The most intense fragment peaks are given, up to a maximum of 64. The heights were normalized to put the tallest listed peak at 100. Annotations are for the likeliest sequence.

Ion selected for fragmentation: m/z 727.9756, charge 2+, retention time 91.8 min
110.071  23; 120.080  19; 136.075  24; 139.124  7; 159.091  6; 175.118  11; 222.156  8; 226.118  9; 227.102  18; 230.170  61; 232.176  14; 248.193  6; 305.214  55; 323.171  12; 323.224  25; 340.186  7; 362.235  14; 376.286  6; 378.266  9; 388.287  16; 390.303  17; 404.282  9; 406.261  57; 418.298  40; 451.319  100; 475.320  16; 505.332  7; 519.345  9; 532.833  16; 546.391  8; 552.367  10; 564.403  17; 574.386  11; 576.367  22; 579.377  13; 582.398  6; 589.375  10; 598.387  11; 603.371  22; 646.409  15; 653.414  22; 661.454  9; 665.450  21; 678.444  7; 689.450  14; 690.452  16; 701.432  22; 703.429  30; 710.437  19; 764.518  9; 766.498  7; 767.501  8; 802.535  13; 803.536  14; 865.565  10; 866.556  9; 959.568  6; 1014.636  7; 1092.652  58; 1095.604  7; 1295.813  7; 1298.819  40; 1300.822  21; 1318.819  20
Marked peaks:
451.319	y1
305.214	tag ion
418.298	b1
576.367	b3
653.414	y3
390.303	a1
689.450	b4
802.535	b5
552.367	y2
519.345	b2
661.454	a4
766.498	y4
Proposed peptides:
1. [TMTpro]-LTGLITTK[TMTpro], 99%
Mods: a TMTpro tag on the N-terminus and a TMTpro tag on K8
Precursor error: +0.1 ppm
Bonds covered: 7 of 7
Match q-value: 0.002

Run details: The specimen is from Mus musculus. Conditions of this sample: material: chondrocytes; extract: total protein (unenriched); fraction: 12. The digest was prepared with trypsin. Run on Orbitrap Fusion Lumos.